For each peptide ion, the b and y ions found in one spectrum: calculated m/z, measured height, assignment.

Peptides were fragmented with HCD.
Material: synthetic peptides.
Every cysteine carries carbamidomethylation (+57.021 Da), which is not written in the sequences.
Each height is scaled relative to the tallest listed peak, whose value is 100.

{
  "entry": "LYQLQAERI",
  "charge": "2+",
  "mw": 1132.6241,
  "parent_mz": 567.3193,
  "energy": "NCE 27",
  "ms2": [[132.102, 1, "y_1"], [277.155, 30, "b_2"], [288.203, 12, "y_2"], [308.674, 2, "y_5^2"], [365.216, 1, "y_6^2"], [405.213, 43, "b_3"], [417.246, 13, "y_3"], [429.246, 11, "y_7^2"], [488.283, 42, "y_4"], [501.772, 3, "b_8^2"], [510.777, 11, "y_8^2"], [518.297, 6, "b_4"], [616.341, 68, "y_5"], [646.356, 2, "b_5"], [717.393, 1, "b_6"], [729.425, 89, "y_6"], [846.436, 1, "b_7"], [857.484, 100, "y_7"], [1002.537, 1, "b_8"], [1020.547, 16, "y_8"]]
}

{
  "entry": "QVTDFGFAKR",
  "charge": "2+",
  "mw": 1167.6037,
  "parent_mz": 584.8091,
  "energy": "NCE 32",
  "ms2": [[175.119, 22, "y_1"], [228.134, 12, "b_2"], [289.674, 2, "y_5^2"], [303.214, 4, "y_2"], [329.182, 3, "b_3"], [363.208, 17, "y_6^2"], [374.251, 10, "y_3"], [420.722, 6, "y_7^2"], [444.209, 1, "b_4"], [471.246, 14, "y_8^2"], [520.780, 2, "y_9^2"], [521.319, 9, "y_4"], [578.341, 54, "y_5"], [725.409, 54, "y_6"], [840.436, 29, "y_7"], [941.484, 100, "y_8"], [1040.552, 7, "y_9"]]
}

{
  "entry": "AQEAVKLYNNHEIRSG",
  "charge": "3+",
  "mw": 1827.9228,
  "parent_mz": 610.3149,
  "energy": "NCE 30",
  "ms2": [[163.071, 3, "y_2"], [200.103, 65, "b_2"], [319.172, 7, "y_3"], [329.146, 23, "b_3"], [349.683, 15, "y_6^2"], [400.183, 12, "b_4"], [406.704, 5, "y_7^2"], [432.257, 19, "y_4"], [463.726, 5, "y_8^2"], [499.251, 5, "b_5"], [545.257, 10, "y_9^2"], [561.299, 25, "y_5"], [566.293, 2, "b_10^2"], [601.799, 30, "y_10^2"], [634.823, 3, "b_11^2"], [665.847, 52, "y_11^2"], [698.358, 15, "y_6"], [699.344, 8, "b_12^2"], [715.381, 36, "y_12^2"], [750.900, 49, "y_13^2"], [812.401, 7, "y_7"], [815.421, 100, "y_14^2"], [926.444, 12, "y_8"], [1017.536, 3, "b_9"], [1089.507, 15, "y_9"], [1202.591, 11, "y_10"]]
}